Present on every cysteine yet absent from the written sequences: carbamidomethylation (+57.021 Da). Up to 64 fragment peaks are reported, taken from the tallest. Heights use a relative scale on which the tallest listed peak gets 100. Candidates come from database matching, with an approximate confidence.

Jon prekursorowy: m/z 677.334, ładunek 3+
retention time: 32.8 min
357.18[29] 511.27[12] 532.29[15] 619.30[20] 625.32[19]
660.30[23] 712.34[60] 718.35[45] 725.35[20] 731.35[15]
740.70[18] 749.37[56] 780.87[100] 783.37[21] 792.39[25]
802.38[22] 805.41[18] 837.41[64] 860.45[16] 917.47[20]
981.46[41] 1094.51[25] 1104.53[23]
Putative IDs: {"ADAVLHFGTHGSLEFM[Oxidation]PGK": "90%"}
PTMs: oxidation on M16
Calculated monoisotopic mass: 2028.9727 Da
Share of listed intensity explained: 53%
Neutral mass: 2028.980 Da
Residues whose order the peaks leave open: A1-V4, F7-H10, G11-S12, L13-E14, F15-K19
Marked peaks:
- 837.41: y(7)
- 981.46: y(9)
- 712.34: y(13)++
- 780.87: y(14)++
- 357.18: b(4)
- 718.35: b(14)++
- 860.45: y(8)-CH4SO
- 917.47: y(9)-CH4SO

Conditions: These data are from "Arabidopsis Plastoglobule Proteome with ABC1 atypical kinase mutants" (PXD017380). The biological source of the sample is Arabidopsis thaliana. Recorded for this sample: strain: Col-0; time: 2.5 weeks growth; medium: soil, 16 hour photoperiod. For digestion, trypsin was used. The peptides were measured on Q Exactive.